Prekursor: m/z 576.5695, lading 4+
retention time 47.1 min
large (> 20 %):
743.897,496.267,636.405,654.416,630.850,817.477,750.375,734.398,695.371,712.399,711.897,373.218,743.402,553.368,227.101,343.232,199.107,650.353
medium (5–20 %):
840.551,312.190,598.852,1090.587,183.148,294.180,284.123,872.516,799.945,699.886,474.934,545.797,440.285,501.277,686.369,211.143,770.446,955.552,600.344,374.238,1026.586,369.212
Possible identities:
1. KLTPITYPQGLAM[+15.9949]AK[+58.0055]EIGAVK (unlikely)
Neutral mass: 2302.249 Da
Labelled peaks:
m/z 183.148: int(PI-CO)
m/z 199.107: int(TP)
m/z 211.143: int(PI)
m/z 294.180: int(LTP-H2O)
m/z 312.190: int(LTP)
m/z 343.232: b3
m/z 374.238: y4
m/z 440.285: b4
m/z 496.267: y14³⁺
m/z 553.368: b5
m/z 636.405: b6-H2O
m/z 654.416: b6
m/z 686.369: y13-H2O²⁺
m/z 695.371: y13²⁺
m/z 711.897: y14-CH4SO²⁺
m/z 712.399: y14-CH4SO²⁺+i
m/z 743.897: y14²⁺
m/z 817.477: b7

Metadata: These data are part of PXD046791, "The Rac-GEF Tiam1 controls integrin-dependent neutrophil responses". The specimen is from Mus musculus. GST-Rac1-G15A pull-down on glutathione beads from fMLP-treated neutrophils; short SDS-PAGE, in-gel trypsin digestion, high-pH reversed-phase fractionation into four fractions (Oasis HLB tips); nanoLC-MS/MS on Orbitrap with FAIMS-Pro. Sample conditions: material: neutrophils; treatment: fMLP; bait GST-Rac1-G15A; extract: GST-Rac1-G15A pull-down, high-pH reversed-phase fractions. The protease used was trypsin. MS/MS on Orbitrap Fusion Lumos, fragmentation by HCD.